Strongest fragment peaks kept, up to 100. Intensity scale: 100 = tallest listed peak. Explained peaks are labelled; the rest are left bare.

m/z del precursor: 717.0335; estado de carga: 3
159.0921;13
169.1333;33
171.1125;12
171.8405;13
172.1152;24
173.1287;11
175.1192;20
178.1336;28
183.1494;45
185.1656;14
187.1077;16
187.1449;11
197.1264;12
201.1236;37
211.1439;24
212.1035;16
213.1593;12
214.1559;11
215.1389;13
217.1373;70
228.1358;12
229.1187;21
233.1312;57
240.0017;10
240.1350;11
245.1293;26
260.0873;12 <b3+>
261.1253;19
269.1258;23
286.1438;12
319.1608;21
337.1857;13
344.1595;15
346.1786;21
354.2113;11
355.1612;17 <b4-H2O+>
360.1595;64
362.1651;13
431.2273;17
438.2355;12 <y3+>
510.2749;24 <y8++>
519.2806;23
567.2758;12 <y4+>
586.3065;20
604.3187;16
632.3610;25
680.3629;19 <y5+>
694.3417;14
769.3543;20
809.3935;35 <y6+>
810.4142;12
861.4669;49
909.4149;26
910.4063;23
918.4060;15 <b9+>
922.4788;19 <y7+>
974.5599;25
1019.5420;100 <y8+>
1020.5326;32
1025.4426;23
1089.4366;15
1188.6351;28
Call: DGSIYNPNGIVPLELEQYK, probable, 90%
Elemental formula: C97H149N23O32
Precursor mass error: +2.2 ppm
Intensity explained: 19%
Backbone bonds with an ion: 8 of 18
Organism: Trichuris suis
Apparently also in the isolation window: MLDVLTQLSLDGK [z=2] - y3+ 319.16, b3+ 360.16, y5+ 519.28, y6+ 632.36, y8+ 861.47

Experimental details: The sample is from Trichuris suis. Proteins were proteolysed with trypsin. Instrument = Q Exactive.